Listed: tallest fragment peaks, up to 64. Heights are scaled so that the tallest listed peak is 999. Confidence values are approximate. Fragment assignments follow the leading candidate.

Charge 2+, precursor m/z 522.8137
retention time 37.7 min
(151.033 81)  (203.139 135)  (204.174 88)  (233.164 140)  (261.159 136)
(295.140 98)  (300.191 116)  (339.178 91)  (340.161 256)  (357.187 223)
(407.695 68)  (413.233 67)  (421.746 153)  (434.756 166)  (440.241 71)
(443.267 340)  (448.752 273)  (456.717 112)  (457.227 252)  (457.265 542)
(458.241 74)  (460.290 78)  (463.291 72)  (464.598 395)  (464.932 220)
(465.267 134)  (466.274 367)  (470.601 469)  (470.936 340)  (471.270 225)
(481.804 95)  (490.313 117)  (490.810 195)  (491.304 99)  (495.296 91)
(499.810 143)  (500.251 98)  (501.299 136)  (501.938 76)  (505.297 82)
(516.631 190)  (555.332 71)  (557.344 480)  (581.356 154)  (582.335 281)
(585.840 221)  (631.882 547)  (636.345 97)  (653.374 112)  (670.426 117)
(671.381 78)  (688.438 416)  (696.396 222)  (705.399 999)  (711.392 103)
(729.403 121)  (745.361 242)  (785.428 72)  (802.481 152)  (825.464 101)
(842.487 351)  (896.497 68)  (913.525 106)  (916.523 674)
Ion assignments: y2 203.139, b3-H2O 339.178, b3-NH3 340.161, b3 357.187, b7-NH3++ 413.233, b7++ 421.746, b8-NH3++ 448.752, b8++ 457.265, int(KFLA) 460.290, y4 463.291, int(PKFLA) 557.344, b5 582.335, y6 688.438, b6-H2O 711.392, b6 729.403, y7 802.481, b7-NH3 825.464, b7 842.487, b8-NH3 896.497, b8 913.525, y8 916.523
Peptide: KNNPKFLAI
P(correct): 0.99
Mods: none
Formula: C49H81N13O12
Share of listed intensity explained: 37%
Backbone bonds with an ion: 7 of 8
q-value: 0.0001
From protein: Junction plakoglobin (JUP, P14923)
Precursor neutral mass: 1043.613 Da

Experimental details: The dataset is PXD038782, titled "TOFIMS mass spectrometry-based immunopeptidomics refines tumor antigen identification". Origin (species): Homo sapiens. HLA class I and II immunoaffinity purification (W6/32, Tü39, L243); peptides analysed in technical replicates on nanoElute-timsTOF Pro in PASEF mode with CID, or on Ultimate 3000-Orbitrap Fusion Lumos with CID/HCD, 90 min gradient. No enzymatic digestion preceded the measurement of these peptides. The technique used to fragment the peptides was CID.